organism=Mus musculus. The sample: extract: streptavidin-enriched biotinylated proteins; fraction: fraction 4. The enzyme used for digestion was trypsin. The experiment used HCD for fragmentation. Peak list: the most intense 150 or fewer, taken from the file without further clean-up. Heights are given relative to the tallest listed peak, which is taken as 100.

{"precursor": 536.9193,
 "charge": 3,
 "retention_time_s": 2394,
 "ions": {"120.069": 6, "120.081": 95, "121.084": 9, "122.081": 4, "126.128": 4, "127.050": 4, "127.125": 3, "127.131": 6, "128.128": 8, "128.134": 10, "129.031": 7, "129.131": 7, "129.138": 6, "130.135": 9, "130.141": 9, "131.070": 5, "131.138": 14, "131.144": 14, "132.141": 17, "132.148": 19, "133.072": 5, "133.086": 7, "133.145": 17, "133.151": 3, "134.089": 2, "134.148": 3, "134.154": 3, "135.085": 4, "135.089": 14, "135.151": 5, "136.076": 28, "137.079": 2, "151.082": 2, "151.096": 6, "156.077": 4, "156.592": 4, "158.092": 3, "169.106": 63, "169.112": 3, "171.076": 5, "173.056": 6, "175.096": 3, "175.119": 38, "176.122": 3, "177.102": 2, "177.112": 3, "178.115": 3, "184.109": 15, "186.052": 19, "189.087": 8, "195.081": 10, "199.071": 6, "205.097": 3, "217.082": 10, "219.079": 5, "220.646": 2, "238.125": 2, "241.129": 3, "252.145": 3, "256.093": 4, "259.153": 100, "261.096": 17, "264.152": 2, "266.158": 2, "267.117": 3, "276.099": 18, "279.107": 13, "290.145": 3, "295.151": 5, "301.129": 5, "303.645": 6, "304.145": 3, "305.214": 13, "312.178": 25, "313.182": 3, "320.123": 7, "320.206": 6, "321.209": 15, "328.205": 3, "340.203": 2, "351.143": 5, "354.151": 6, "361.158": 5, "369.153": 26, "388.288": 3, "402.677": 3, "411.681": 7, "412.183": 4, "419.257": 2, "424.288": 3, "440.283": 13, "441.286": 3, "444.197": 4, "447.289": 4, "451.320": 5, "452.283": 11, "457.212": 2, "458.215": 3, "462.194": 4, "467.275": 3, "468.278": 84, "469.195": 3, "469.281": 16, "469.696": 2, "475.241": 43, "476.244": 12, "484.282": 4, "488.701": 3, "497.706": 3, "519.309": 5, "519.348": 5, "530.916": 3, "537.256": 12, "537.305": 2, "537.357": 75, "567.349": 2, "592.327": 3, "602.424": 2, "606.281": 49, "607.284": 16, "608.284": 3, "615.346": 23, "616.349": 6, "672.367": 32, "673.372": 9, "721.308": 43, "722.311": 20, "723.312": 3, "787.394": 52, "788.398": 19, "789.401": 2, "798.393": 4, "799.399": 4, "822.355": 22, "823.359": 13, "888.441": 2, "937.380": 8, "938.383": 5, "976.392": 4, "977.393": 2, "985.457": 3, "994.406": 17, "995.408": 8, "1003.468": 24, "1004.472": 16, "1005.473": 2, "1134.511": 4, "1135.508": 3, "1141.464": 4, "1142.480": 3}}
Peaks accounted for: [(175.119, "y1 +R"), (312.178, "y2 +H"), (156.592, "y2 2+"), (475.241, "y3 +Y"), (238.125, "y3 2+"), (606.281, "y4 +M"), (303.645, "y4 2+"), (721.308, "y5 +D"), (361.158, "y5 2+"), (822.355, "y6 +T"), (411.681, "y6 2+"), (937.380, "y7 +D"), (469.195, "y7 2+"), (994.406, "y8 +G"), (497.706, "y8 2+"), (1141.464, "y9 +F"), (468.278, "b1 +[TMTpro]-Y"), (615.346, "b2 +F"), (672.367, "b3 +G"), (787.394, "b4 +D"), (888.441, "b5 +T"), (1003.468, "b6 +D"), (1134.511, "b7 +M"), (158.092, "y1-NH3"), (295.151, "y2-NH3"), (458.215, "y3-NH3"), (402.677, "y6-H2O 2+"), (976.392, "y8-H2O"), (488.701, "y8-H2O 2+"), (985.457, "b6-H2O"), (440.283, "a1"), (530.916, "p-H2O 3+"), (173.056, "int(GD)"), (177.102, "int(FG-CO)"), (189.087, "int(DT-CO)"), (199.071, "int(DT-H2O)"), (205.097, "int(FG)"), (217.082, "int(DT)"), (301.129, "int(YH)"), (320.123, "int(FGD)"), (120.081, "imm F"), (136.076, "imm Y"), (305.214, "tag ion"), (126.128, "reporter ion"), (127.125, "reporter ion"), (127.131, "reporter ion"), (128.128, "reporter ion"), (128.134, "reporter ion"), (129.131, "reporter ion"), (129.138, "reporter ion"), (130.135, "reporter ion"), (130.141, "reporter ion"), (131.138, "reporter ion"), (131.144, "reporter ion"), (132.141, "reporter ion"), (132.148, "reporter ion"), (133.145, "reporter ion"), (133.151, "reporter ion"), (134.148, "reporter ion"), (134.154, "reporter ion"), (135.151, "reporter ion"), (121.084, "imm F isotope"), (137.079, "imm Y isotope"), (176.122, "y1 isotope"), (304.145, "y4 2+ isotope"), (313.182, "y2 isotope"), (412.183, "y6 2+ isotope"), (441.286, "a1 isotope"), (469.281, "b1 isotope"), (469.696, "y7 2+ isotope"), (476.244, "y3 isotope"), (607.284, "y4 isotope"), (608.284, "y4 2nd isotope"), (616.349, "b2 isotope"), (673.372, "b3 isotope"), (722.311, "y5 isotope"), (723.312, "y5 2nd isotope"), (788.398, "b4 isotope"), (789.401, "b4 2nd isotope"), (823.359, "y6 isotope"), (938.383, "y7 isotope"), (977.393, "y8-H2O isotope"), (995.408, "y8 isotope"), (1004.472, "b6 isotope"), (1005.473, "b6 2nd isotope"), (1135.508, "b7 isotope")]
Match: [TMTpro]-YFGDTDMYHR
Assignment confidence: confident
Modifications: a TMTpro tag on the N-terminus
Monoisotopic mass: 1607.7363 Da
Precursor mass error: -0.2 ppm
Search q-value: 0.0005
Protein match: DnaJ homolog subfamily B member 12 (Dnajb12, Q9QYI4)
Protein positions: 346-355
Protein's organism: Mus musculus
Neutral mass: 1607.736 Da